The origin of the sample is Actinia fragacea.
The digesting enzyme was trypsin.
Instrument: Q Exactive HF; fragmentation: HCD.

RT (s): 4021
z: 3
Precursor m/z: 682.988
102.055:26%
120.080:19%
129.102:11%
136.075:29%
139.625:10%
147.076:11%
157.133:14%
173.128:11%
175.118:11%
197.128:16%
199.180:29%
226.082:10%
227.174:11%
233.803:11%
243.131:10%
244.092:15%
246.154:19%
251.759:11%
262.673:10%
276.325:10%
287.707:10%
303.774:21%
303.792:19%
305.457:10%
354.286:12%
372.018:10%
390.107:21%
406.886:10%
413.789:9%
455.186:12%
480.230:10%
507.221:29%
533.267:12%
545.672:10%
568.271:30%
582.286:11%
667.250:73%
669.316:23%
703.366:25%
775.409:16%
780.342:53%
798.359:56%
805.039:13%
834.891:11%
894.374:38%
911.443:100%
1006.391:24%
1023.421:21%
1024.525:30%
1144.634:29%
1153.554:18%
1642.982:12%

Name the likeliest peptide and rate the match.
SETHLTELLENIC[+57.0215]DNMK
Confidence in the match: confident

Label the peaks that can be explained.
mz,ion
507.221,y(4)
667.250,y(5) +C[+57.0215]
894.374,y(7) +NI
1023.421,y(8) +E
455.186,b(4)
568.271,b(5) +L
669.316,b(6) +T
798.359,b(7) +E
911.443,b(8) +L
1024.525,b(9) +L
129.102,y(1)-18
1006.391,y(8)-17
199.180,int. LL-28
226.082,int. EN-18
227.174,int. LL
243.131,int. EL
244.092,int. EN
390.107,int. C[+57.0215]DN
102.055,imm. E

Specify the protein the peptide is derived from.
Protein canopy homolog 2-like (LOC116295646, A0A6P8I3I7, Actinia tenebrosa), residues 77 to 93.

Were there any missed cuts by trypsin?
Zero missed sites.